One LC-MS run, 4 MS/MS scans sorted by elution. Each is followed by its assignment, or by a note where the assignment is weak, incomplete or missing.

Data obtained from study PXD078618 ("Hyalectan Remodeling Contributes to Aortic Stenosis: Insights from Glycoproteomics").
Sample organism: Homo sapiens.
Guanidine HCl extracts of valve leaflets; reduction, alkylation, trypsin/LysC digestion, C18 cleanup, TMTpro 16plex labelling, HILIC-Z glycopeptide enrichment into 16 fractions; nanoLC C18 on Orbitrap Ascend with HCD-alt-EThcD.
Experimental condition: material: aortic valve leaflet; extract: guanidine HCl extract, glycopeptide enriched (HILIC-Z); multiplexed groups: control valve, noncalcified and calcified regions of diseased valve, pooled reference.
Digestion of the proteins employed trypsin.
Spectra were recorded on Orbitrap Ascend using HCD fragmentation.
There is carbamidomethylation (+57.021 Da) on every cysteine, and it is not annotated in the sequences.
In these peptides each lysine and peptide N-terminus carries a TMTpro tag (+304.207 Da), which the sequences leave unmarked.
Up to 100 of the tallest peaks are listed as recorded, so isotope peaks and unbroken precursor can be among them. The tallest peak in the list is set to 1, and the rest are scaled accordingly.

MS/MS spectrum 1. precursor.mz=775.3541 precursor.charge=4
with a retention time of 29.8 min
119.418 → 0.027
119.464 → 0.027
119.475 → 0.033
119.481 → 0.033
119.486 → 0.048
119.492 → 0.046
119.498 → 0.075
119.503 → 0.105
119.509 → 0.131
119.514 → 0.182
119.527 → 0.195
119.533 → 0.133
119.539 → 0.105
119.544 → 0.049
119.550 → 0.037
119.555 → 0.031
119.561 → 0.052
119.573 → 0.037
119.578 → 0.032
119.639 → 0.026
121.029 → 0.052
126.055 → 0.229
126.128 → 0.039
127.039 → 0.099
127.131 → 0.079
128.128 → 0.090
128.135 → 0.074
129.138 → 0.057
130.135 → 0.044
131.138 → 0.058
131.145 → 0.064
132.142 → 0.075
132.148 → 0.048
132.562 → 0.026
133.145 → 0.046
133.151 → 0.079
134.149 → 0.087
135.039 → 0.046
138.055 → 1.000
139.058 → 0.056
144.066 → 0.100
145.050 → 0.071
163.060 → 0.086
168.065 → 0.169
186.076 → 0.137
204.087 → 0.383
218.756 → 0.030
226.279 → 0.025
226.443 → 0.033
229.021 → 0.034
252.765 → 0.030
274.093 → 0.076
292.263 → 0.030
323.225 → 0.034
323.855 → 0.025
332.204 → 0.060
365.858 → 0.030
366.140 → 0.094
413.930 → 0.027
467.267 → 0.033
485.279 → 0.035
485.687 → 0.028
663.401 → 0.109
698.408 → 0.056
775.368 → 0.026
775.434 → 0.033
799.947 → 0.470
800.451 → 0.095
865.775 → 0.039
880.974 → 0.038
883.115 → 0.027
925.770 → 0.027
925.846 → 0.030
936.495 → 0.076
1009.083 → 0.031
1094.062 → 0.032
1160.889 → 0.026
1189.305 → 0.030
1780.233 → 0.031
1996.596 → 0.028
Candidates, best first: not identified

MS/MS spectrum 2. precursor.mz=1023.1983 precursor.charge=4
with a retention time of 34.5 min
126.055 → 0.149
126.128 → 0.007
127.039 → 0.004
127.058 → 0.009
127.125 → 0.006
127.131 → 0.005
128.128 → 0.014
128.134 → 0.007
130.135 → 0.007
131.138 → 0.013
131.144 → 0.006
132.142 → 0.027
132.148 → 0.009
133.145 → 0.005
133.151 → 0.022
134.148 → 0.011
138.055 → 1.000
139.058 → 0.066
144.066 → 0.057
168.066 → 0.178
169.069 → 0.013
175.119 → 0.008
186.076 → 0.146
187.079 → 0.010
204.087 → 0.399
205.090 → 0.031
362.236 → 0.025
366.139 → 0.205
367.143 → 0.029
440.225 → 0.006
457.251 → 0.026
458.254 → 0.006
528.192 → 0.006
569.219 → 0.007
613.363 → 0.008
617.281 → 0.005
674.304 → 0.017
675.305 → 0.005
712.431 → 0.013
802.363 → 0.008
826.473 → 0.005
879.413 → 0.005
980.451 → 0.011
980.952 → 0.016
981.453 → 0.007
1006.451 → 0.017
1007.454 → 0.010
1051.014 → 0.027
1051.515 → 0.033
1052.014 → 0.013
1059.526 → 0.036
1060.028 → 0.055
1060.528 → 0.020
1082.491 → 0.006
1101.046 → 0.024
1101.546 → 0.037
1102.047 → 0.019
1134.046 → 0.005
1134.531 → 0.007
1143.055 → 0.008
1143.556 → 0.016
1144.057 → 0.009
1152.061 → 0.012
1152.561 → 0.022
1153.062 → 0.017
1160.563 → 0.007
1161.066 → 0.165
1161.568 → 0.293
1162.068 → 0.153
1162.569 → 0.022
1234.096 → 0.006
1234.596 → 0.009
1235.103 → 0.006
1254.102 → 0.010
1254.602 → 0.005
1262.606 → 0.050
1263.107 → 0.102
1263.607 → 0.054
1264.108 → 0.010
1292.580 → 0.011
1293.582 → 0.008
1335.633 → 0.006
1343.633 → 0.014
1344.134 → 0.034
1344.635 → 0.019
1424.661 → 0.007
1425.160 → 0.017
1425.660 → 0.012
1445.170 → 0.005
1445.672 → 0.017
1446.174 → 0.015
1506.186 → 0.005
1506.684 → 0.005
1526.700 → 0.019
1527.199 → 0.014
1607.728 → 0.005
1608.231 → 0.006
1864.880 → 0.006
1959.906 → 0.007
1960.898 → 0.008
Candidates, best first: {"GPPGVNGTQGFQGCPGQR with an N-glycan of about 1972 Da, composition not settled": 0.90}
Peak assignments:
457.25	y4
674.30	y6
1006.45	y9
1292.58	y12
362.24	b1
712.43	b5
138.06	HexNAc fragment oxonium
144.07	HexNAc fragment oxonium
168.07	HexNAc-2H2O oxonium
186.08	HexNAc-H2O oxonium
204.09	HexNAc oxonium
366.14	HexHexNAc oxonium
1059.53	Y0 2+
1161.07	Y1 2+
1262.61	Y2 2+
1343.63	Y3 2+
126.13	tag reporter
127.13	tag reporter
127.13	tag reporter
128.13	tag reporter
128.13	tag reporter
130.14	tag reporter
131.14	tag reporter
131.14	tag reporter
132.14	tag reporter
132.15	tag reporter
133.15	tag reporter
133.15	tag reporter
134.15	tag reporter
139.06	HexNAc fragment oxonium isotope
169.07	HexNAc-2H2O oxonium isotope
187.08	HexNAc-H2O oxonium isotope
205.09	HexNAc oxonium isotope
367.14	HexHexNAc oxonium isotope
458.25	y4 isotope
675.31	y6 isotope
1007.45	y9 isotope
1060.03	Y0 2+ isotope
1060.53	Y0 2+ 2nd isotope
1161.57	Y1 2+ isotope
1162.07	Y1 2+ 2nd isotope
1162.57	Y1 2+ 3rd isotope
1263.11	Y2 2+ isotope
1263.61	Y2 2+ 2nd isotope
1264.11	Y2 2+ 3rd isotope
1293.58	y12 isotope
1344.13	Y3 2+ isotope
1344.64	Y3 2+ 2nd isotope

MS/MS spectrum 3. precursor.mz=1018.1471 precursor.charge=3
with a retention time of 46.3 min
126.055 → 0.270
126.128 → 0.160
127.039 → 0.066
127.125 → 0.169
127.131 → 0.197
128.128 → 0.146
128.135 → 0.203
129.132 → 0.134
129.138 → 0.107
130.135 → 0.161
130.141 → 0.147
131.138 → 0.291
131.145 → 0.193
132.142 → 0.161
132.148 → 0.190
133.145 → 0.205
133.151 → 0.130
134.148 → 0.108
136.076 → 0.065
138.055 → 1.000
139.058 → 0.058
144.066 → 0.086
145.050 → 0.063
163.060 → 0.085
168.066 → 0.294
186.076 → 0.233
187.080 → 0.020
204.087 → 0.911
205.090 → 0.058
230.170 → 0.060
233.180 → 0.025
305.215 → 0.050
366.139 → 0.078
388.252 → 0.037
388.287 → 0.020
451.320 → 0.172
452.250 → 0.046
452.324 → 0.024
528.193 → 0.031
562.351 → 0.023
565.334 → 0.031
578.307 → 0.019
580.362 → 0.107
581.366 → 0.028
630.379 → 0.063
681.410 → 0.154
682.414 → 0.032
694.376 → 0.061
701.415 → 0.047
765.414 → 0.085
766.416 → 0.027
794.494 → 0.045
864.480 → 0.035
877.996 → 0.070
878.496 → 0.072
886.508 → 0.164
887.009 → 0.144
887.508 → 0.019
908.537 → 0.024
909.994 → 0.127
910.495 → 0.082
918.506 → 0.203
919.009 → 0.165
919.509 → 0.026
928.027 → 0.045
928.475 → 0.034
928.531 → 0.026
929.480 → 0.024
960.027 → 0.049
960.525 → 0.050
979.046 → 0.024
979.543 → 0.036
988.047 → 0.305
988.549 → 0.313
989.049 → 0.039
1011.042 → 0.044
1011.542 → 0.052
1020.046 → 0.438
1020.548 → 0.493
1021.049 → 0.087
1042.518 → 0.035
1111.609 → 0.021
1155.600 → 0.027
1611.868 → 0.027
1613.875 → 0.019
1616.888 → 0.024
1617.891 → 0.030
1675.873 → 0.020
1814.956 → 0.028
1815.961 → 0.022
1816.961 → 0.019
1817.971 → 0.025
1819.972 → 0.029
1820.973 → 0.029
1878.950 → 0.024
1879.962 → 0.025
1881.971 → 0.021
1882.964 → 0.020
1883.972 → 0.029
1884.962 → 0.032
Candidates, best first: {"M[+15.9949]LEAYN[+1216.4229]LTEK": 0.90}
Peak assignments:
451.32	y1
580.36	y2
681.41	y3
794.49	y4
908.54	y5
452.25	b1
565.33	b2
694.38	b3
765.41	b4
928.48	b5
1042.52	b6
1155.60	b7
562.35	y2-H2O
630.38	b3-CH4SO
701.42	b4-CH4SO
864.48	b5-CH4SO
138.06	HexNAc fragment oxonium
144.07	HexNAc fragment oxonium
168.07	HexNAc-2H2O oxonium
186.08	HexNAc-H2O oxonium
204.09	HexNAc oxonium
366.14	HexHexNAc oxonium
528.19	Hex2HexNAc oxonium
918.51	Y0 2+
1020.05	Y1 2+
136.08	immonium Y
305.22	tag ion
126.13	tag reporter
127.13	tag reporter
127.13	tag reporter
128.13	tag reporter
128.14	tag reporter
129.13	tag reporter
129.14	tag reporter
130.14	tag reporter
130.14	tag reporter
131.14	tag reporter
131.15	tag reporter
132.14	tag reporter
132.15	tag reporter
133.15	tag reporter
133.15	tag reporter
134.15	tag reporter
139.06	HexNAc fragment oxonium isotope
187.08	HexNAc-H2O oxonium isotope
205.09	HexNAc oxonium isotope
452.32	y1 isotope
581.37	y2 isotope
682.41	y3 isotope
766.42	b4 isotope
919.01	Y0 2+ isotope
919.51	Y0 2+ 2nd isotope
929.48	b5 isotope
1020.55	Y1 2+ isotope
1021.05	Y1 2+ 2nd isotope

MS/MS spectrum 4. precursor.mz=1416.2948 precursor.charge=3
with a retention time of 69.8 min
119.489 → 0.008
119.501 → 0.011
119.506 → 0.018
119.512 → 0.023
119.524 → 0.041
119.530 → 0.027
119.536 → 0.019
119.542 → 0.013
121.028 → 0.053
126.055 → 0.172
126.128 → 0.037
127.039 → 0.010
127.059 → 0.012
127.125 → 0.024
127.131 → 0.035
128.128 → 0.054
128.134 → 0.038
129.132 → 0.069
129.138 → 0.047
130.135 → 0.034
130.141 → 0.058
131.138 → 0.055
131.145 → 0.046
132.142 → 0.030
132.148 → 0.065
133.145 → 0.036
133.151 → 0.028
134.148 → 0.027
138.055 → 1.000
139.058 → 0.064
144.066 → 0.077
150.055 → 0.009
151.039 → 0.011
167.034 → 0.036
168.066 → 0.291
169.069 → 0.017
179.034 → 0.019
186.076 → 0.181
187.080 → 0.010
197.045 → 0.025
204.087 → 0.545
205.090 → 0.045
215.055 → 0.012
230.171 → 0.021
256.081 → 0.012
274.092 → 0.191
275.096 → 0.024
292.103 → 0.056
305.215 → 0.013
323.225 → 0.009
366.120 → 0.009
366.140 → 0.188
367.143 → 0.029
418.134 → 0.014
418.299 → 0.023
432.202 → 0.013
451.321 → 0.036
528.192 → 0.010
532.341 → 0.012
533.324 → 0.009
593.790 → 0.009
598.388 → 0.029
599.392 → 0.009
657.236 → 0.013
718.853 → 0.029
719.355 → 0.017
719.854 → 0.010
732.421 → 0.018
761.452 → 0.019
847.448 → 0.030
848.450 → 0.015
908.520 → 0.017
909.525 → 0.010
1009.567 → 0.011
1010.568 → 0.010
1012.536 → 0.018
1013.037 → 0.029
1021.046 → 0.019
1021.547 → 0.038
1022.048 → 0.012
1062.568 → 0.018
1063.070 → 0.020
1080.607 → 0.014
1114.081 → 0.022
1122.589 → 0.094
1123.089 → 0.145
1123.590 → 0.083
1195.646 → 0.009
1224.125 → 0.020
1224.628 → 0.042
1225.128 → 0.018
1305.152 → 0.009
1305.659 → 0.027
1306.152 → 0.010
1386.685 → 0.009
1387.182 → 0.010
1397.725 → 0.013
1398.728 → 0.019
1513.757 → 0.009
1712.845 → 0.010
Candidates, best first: unidentified